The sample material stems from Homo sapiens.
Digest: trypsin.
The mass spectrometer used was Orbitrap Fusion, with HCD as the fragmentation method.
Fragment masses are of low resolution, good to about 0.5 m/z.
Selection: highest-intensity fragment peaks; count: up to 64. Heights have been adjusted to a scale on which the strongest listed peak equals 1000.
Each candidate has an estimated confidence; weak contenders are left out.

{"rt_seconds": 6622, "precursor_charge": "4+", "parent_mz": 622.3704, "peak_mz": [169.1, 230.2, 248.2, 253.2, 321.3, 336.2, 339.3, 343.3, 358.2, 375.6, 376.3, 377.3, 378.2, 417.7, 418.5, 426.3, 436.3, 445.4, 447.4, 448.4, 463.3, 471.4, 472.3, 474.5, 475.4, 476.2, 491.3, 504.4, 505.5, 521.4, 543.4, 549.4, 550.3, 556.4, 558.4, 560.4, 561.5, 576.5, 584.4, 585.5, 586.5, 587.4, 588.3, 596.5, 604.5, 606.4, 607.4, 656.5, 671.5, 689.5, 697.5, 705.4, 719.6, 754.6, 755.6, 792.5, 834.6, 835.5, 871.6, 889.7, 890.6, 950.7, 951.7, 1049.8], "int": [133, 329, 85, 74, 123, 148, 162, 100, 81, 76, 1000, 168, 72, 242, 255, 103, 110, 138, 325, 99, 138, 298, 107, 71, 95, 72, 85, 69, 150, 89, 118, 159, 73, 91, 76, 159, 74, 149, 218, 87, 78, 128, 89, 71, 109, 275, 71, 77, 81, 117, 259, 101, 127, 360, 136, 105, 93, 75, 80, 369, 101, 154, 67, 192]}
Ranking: {"(+229.16)-GSPLLGPVVPGPSPIPSVTEK(+229.16)": 0.99}
Chemical formula: C109[13C]8H194N24[15N]2O32 | Theoretical neutral mass: 2485.4562 Da | Share of listed intensity explained: 50% | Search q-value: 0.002 | Source protein: Centromere protein F (CENPF, P49454) | Protein positions: 2899-2919 | Taxon: Homo sapiens | Precursor neutral mass: 2485.452 Da | Stretches of unproven order: G1-P3, P7-V8, P10-I15
Peak assignments:
253.2: y2++
376.3: y1+
377.3: y1+ isotope
445.4: y6++
471.4: b3+
472.3: b3+ isotope
505.5: y2+
556.4: a4+
584.4: b4+
585.5: b4+ isotope
606.4: y3+
607.4: y3+ isotope
697.5: b5+
705.4: y4+
719.6: y12++
754.6: b6+
755.6: b6+ isotope
792.5: y5+
871.6: y6-H2O+
889.7: y6+
890.6: y6+ isotope
950.7: b8+
951.7: b8+ isotope
1049.8: b9+